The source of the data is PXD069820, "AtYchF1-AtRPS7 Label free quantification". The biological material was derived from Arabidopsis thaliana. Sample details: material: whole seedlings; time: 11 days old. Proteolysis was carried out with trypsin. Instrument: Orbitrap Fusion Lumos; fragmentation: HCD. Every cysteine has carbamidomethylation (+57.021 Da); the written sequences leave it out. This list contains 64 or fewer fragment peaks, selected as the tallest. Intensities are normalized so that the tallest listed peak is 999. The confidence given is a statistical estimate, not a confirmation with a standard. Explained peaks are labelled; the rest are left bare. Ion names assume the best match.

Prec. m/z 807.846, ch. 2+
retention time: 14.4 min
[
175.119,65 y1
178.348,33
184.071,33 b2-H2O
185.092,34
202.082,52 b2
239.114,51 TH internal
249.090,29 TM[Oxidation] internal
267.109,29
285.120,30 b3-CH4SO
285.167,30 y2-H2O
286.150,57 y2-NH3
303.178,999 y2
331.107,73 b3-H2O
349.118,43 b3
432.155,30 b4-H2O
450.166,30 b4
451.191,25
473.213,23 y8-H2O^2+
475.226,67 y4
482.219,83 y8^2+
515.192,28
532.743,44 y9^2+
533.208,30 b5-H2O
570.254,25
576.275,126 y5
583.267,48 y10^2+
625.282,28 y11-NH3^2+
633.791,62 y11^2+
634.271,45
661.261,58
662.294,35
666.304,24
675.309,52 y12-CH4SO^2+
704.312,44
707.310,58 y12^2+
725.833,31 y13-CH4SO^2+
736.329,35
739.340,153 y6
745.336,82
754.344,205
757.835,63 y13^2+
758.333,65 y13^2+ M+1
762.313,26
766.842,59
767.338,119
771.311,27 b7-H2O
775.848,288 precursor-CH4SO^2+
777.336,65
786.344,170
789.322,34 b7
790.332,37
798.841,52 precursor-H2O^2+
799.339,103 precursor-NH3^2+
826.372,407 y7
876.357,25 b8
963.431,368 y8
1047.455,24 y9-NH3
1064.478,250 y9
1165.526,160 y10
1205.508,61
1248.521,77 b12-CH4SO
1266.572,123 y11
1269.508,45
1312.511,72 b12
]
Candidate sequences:
* [Carbamyl]-GTM[Oxidation]TTTHSYTGDQR (confidence 0.85)
Monoisotopic mass: 1613.6740 Da
Bonds covered: 12 of 13
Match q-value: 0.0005
Neutral mass: 1613.677 Da